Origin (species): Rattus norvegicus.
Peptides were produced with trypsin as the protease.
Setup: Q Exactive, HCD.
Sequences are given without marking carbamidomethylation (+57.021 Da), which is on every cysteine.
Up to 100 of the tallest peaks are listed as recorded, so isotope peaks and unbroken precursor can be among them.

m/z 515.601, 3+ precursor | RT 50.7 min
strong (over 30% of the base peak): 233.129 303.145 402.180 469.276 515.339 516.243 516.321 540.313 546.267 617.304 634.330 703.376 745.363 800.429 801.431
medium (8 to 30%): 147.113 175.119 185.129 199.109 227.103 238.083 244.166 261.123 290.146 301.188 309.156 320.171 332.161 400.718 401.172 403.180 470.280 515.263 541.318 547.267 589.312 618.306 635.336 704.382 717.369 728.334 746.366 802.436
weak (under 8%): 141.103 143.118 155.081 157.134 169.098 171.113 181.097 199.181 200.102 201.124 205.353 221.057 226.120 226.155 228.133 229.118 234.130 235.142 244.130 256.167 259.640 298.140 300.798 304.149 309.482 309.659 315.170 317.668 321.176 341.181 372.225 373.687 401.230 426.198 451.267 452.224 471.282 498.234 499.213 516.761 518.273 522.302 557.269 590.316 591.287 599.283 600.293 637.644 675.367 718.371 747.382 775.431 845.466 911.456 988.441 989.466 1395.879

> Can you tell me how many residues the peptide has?
The peptide has 14 residues.

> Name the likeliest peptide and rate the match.
YRPEAQPYAPAGPK (near certain)

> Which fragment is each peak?
147.113 y1, 244.166 y2, 301.188 y3, 372.225 y4, 469.276 y5, 235.142 y5²⁺, 540.313 y6, 703.376 y7, 800.429 y8, 400.718 y8²⁺, 320.171 b2, 546.267 b4, 617.304 b5, 309.156 b5²⁺, 745.363 b6, 226.155 y2-H2O, 911.456 y9-NH3, 303.145 b2-NH3, 728.334 b6-NH3, 518.273 a4, 589.312 a5, 717.369 a6, 141.103 internal AP-CO, 155.081 internal GP, 169.098 internal AP, 199.109 internal PE-CO, 200.102 internal AQ, 226.120 internal QP, 227.103 internal PE, 233.129 internal PY-CO, 261.123 internal PY, 298.140 internal PEA, 332.161 internal PYA, 426.198 internal PEAQ, 557.269 internal PYAPAG, 234.130 internal PY-CO M+1, 304.149 b2-NH3 M+1, 309.659 b5²⁺ M+1, 321.176 b2 M+1, 470.280 y5 M+1, 471.282 y5 M+2, 541.318 y6 M+1, 547.267 b4 M+1, 590.316 a5 M+1, 618.306 b5 M+1, 704.382 y7 M+1, 718.371 a6 M+1, 746.366 b6 M+1, 801.431 y8 M+1, 802.436 y8 M+2

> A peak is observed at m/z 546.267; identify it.
Assignment for m/z 546.267: b4, i.e. the first 4 residues (YRPE), charge 1+.

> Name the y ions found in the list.
y1, y2, y3, y4, y5, y6, y7 and y8.